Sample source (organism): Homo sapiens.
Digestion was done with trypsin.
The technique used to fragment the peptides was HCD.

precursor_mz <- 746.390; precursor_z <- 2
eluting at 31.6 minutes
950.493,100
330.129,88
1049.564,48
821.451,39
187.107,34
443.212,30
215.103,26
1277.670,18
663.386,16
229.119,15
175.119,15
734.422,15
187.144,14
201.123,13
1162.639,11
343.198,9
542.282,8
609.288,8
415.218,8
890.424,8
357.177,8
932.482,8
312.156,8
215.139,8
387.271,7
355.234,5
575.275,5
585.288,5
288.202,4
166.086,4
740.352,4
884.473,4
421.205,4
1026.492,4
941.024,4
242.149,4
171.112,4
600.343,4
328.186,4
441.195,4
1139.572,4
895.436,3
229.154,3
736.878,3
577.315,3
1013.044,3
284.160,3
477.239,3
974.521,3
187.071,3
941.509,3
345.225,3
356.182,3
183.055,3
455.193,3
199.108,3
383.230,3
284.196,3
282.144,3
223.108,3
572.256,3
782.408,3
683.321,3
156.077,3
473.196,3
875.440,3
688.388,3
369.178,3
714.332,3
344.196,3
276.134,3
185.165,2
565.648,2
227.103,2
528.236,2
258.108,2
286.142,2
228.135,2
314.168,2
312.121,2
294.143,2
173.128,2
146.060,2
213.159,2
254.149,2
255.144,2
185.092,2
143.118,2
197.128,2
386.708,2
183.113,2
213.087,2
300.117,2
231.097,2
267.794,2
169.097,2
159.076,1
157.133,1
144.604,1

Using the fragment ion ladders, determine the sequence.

Neutral mass 1490.765 Da (precursor m/z 746.390, 2+).

y ladder, starting at 19.018 for water plus a proton, read from the C-terminus:
y1 175.119: +156.101 = R
y2 288.202: +113.083 = L/I
y3 387.271: +99.069 = V
y5 663.386: +276.115 = perhaps E + F (order unknown)
y6 734.422: +71.036 = A
y7 821.451: +87.029 = S
y8 950.493: +129.042 = possibly E
y9 1049.564: +99.071 = V
y10 1162.639: +113.075 = L/I
y11 1277.670: +115.031 = D
From the final y ion to the whole peptide (MH+): 214.10 = perhaps D + V (order unknown)

The b ions, taken from the N-terminus, build up from a proton (1.007):
b2 215.103: +214.096 = perhaps D + V (order unknown)
b3 330.129: +115.026 = D
b4 443.212: +113.083 = L/I
b5 542.282: +99.070 = V

So far the sequence reads [gap 214.096]DLV[gap 129.042]SA[gap 276.115]VLR, with masses in place of the unread parts. Read L as L or I.

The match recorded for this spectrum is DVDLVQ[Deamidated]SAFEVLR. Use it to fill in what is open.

Gap 214.096 -> DV (214.095)
Gap 129.042 -> Q[Deamidated] (129.043)
Gap 276.115 -> FE (276.111)
Total: 1490.762 Da calculated, 1490.765 Da from the precursor.

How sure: 0.99
Peak identities: 159.076 is int. SA | 175.119 is y1 | 185.165 is int. LV-CO | 187.107 is a2 | 201.123 is int. DL-CO | 213.159 is int. LV | 215.103 is b2 | 229.119 is int. DL | 288.202 is y2 | 312.121 is b3-H2O | 328.186 is int. VDL | 330.129 is b3 | 387.271 is y3 | 415.218 is a4 | 443.212 is b4 | 542.282 is b5 | 663.386 is y5 | 734.422 is y6 | 740.352 is b7-H2O | 821.451 is y7 | 932.482 is y8-H2O | 950.493 is y8 | 1049.564 is y9 | 1162.639 is y10 | 1277.670 is y11